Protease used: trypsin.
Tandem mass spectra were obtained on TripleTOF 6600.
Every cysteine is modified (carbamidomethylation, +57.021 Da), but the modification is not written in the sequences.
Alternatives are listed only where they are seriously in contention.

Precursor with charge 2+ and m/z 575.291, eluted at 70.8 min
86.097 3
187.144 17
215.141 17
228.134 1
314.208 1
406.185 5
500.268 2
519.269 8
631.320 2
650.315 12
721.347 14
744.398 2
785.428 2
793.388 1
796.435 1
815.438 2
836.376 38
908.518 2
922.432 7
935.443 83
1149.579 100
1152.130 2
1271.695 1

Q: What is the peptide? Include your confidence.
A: TIVDAMLACR
Conf.: 0.99
Competing matches: nothing close

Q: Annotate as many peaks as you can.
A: Imm-L/I at 86.097, a2 at 187.144, b2 at 215.141, b3 at 314.208, y3 at 406.185, b5 at 500.268, y4 at 519.269, b6 at 631.320, y5 at 650.315, y6 at 721.347, b7 at 744.398, b8 at 815.438, y7 at 836.376, y8 at 935.443, precursor at 1149.579